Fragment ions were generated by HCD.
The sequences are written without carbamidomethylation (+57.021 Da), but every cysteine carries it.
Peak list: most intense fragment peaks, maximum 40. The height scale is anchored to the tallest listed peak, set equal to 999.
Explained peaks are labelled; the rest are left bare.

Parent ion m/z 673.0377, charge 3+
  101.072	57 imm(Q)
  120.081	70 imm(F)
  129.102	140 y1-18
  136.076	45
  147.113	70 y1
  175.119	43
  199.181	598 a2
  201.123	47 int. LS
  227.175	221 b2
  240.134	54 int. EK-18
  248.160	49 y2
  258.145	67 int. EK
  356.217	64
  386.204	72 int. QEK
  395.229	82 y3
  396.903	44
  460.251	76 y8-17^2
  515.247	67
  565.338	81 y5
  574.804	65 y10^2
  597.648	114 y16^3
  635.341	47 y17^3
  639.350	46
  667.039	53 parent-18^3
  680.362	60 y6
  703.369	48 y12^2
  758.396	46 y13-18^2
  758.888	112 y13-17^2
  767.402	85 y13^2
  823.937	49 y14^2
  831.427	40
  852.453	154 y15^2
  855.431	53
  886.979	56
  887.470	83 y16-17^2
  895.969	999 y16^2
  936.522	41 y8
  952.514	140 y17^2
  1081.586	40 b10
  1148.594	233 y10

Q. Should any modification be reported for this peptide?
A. None.

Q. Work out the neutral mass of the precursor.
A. Neutral mass = 3 × (m/z − 1.00728) = 2016.091 Da.

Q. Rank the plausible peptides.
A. LLSGLQEKPDQKDGIFTK
Certainty: 99%
Runners-up: none